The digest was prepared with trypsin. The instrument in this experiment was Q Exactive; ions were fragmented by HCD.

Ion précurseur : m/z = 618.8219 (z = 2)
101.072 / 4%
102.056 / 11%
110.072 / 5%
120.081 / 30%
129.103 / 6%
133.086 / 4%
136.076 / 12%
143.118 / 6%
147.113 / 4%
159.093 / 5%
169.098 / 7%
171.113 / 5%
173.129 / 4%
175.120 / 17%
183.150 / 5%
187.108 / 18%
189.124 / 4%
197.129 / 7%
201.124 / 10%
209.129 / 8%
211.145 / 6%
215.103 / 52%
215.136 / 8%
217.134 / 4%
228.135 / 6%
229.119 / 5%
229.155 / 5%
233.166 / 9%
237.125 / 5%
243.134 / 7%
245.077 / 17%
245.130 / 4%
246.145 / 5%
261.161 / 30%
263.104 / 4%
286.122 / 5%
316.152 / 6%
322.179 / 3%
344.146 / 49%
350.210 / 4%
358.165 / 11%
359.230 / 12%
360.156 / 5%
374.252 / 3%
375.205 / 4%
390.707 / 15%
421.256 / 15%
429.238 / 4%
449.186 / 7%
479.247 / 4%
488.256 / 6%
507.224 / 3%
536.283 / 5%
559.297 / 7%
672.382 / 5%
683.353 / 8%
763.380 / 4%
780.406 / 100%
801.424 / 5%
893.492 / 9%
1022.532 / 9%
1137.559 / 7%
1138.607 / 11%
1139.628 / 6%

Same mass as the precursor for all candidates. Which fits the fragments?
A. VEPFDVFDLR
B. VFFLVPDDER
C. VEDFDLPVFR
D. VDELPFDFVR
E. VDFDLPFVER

Choice D, VDELPFDFVR.

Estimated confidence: near certain
Marked peaks: imm(E) at 102.056, imm(F) at 120.081, y1 at 175.120, internal LP-CO at 183.150, a2 at 187.108, internal LP at 211.145, b2 at 215.103, internal PF-CO at 217.134, internal EL at 243.134, internal DE at 245.077, internal PF at 245.130, internal FD at 263.104, a3 at 316.152, b3 at 344.146, internal PFD at 360.156, y6++ at 390.707, y3 at 421.256, internal PFDF at 507.224, y4 at 536.283, y5 at 683.353, y6-NH3 at 763.380, y6 at 780.406, y7 at 893.492, y8 at 1022.532, y9 at 1137.559